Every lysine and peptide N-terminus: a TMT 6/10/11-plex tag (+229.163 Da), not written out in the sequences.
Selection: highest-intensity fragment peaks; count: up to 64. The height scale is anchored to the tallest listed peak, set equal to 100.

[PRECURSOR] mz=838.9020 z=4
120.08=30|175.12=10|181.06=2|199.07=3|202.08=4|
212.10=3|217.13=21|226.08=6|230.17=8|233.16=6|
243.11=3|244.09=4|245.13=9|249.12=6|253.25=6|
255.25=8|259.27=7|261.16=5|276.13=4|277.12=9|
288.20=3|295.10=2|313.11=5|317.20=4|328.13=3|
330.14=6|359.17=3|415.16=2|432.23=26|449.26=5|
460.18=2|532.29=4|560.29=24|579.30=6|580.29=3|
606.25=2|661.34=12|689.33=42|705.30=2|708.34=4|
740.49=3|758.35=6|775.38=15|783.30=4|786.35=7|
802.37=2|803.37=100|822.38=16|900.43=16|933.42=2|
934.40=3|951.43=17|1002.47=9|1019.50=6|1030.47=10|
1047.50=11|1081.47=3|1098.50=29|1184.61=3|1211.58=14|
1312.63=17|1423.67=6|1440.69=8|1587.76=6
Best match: SDQENPFIFESNQFQTLFENEN[Ammonia-loss]GHIR (moderate, 65%)
What each peak is:
175.12 → y1
288.20 → y2
579.30 → y5
708.34 → y6
822.38 → y7
951.43 → y8
1098.50 → y9
1211.58 → y10
1312.63 → y11
1440.69 → y12
1587.76 → y13
317.20 → b1
432.23 → b2
560.29 → b3
689.33 → b4
803.37 → b5
900.43 → b6
1047.50 → b7
933.42 → y8-H2O
934.40 → y8-NH3
1081.47 → y9-NH3
1423.67 → y12-NH3
786.35 → b5-NH3
1030.47 → b7-NH3
532.29 → a3
661.34 → a4
775.38 → a5
1019.50 → a7
202.08 → SN internal
212.10 → NP internal
217.13 → PF-CO internal
233.16 → FI-CO internal
243.11 → NQ internal
244.09 → DQ internal
245.13 → PF internal
249.12 → FE-CO internal
261.16 → FI internal
276.13 → QF internal
277.12 → FE internal
330.14 → SNQ internal
359.17 → NPF internal
120.08 → immonium F
230.17 → intact tag

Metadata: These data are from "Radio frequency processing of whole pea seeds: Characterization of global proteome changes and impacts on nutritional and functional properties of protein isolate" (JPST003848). Source organism: Lathyrus oleraceus subsp. oleraceus. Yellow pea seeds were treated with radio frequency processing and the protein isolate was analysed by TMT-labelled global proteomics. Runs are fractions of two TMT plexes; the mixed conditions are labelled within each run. The sample: material: seed protein isolate. Digested with trypsin. Measured on Q Exactive.